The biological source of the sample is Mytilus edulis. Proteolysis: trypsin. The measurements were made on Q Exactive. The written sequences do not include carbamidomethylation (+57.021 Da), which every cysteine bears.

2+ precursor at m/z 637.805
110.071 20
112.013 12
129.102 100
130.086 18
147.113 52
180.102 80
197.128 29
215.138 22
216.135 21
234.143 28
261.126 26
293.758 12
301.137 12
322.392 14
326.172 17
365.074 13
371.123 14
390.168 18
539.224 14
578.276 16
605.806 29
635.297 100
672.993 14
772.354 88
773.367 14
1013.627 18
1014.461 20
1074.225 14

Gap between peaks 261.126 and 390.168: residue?
They sit 129.042 apart, and that matches glutamate (E) (residue mass 129.043).

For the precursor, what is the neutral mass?
Result 1273.595 Da; calc: (m/z − 1.00728) × 2.

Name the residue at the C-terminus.
Lysine, symbol K.

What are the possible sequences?
LM[+15.9949]ELHGEGSASK - confident

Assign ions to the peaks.
imm. H 110.071, y1-H2O+ 129.102, y1-NH3+ 130.086, y1+ 147.113, b2-CH4SO+ 197.128, y2-H2O+ 216.135, y2+ 234.143, b2+ 261.126, b3-CH4SO+ 326.172, b3+ 390.168, y6+ 578.276, p-CH4SO++ 605.806, y7+ 635.297, y8+ 772.354